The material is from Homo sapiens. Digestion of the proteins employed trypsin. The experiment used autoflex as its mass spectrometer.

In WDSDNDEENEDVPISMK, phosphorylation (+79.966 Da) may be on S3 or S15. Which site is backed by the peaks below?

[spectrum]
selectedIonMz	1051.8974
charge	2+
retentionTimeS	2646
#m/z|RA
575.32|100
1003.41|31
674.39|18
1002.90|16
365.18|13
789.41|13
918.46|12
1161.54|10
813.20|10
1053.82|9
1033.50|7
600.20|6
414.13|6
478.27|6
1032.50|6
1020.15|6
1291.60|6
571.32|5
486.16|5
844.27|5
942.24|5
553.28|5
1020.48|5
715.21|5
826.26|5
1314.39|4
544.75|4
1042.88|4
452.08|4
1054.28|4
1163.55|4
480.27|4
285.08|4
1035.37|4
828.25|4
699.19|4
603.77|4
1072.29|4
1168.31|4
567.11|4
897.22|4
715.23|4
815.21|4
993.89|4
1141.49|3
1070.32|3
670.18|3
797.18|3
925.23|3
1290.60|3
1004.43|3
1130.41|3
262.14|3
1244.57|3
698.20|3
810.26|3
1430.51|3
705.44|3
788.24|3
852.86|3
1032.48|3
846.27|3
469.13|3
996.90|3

Modification site S3, peptide WDS[Phospho]DNDEENEDVPISMK. The fragment evidence, y3 at 365.18, y5 at 575.32 and y6 at 674.39, agrees with S3 but not with S15.

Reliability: near certain
Marked peaks:
575.32,y5
1003.41,parent-98(2+) M+1
674.39,y6
1002.90,parent-98(2+)
365.18,y3
789.41,y7
918.46,y8
1161.54,y10
813.20,b6
1033.50,y9 M+1
600.20,b5-98
478.27,y4
1032.50,y9
486.16,b4-98
844.27,b7-98
942.24,b7
1042.88,parent-18(2+)
1168.31,b9-17
715.23,b6-98
925.23,b7-17
1290.60,y11
1430.51,b12-98